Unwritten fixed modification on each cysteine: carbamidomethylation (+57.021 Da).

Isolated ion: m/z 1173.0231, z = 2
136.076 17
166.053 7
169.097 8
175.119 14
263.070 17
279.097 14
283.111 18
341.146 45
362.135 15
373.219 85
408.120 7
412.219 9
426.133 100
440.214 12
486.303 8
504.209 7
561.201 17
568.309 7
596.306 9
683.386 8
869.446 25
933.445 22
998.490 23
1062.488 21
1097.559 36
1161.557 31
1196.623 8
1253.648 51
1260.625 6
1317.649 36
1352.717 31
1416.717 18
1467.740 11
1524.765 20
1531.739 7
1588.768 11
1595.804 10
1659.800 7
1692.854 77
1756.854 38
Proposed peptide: YDM[Oxidation]YPAGDVGVVEGEM[Oxidation]NIPTR (99%)
Calculated mass: 2344.0351 Da
Explained intensity: 93%
Bond coverage: 15 of 20
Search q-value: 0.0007
Neutral mass: 2344.032 Da
Matched peaks: 175.119 [y1], 373.219 [y3], 486.303 [y4], 933.445 [y8], 1062.488 [y9], 1161.557 [y10], 1260.625 [y11], 1317.649 [y12], 1416.717 [y13], 1531.739 [y14], 1588.768 [y15], 1659.800 [y16], 1756.854 [y17], 279.097 [b2], 426.133 [b3], 683.386 [y6-CH4SO], 869.446 [y8-CH4SO], 998.490 [y9-CH4SO], 1097.559 [y10-CH4SO], 1196.623 [y11-CH4SO], 1253.648 [y12-CH4SO], 1352.717 [y13-CH4SO], 1467.740 [y14-CH4SO], 1524.765 [y15-CH4SO], 1595.804 [y16-CH4SO], 1692.854 [y17-CH4SO], 362.135 [b3-CH4SO], 408.120 [b3-H2O], 169.097 [int. PA], 263.070 [int. DM[Oxidation]], 341.146 [int. PAGD], 440.214 [int. PAGDV], 504.209 [int. EM[Oxidation]NI], 136.076 [imm Y]

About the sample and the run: Species listed for the study: Spodoptera frugiperda and Trichoplusia ni. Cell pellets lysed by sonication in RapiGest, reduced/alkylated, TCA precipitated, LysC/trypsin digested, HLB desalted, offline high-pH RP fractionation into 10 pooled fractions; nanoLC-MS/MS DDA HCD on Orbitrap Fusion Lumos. Recorded for this sample: strain: Sf21; material: cells; extract: tryptic peptides, high pH reversed-phase prefractionated; method: MaxQuant Andromeda peak list, HCD FTMS. The digesting enzyme was trypsin. Fragments with a clear isotope pattern were recalculated as singly charged ions.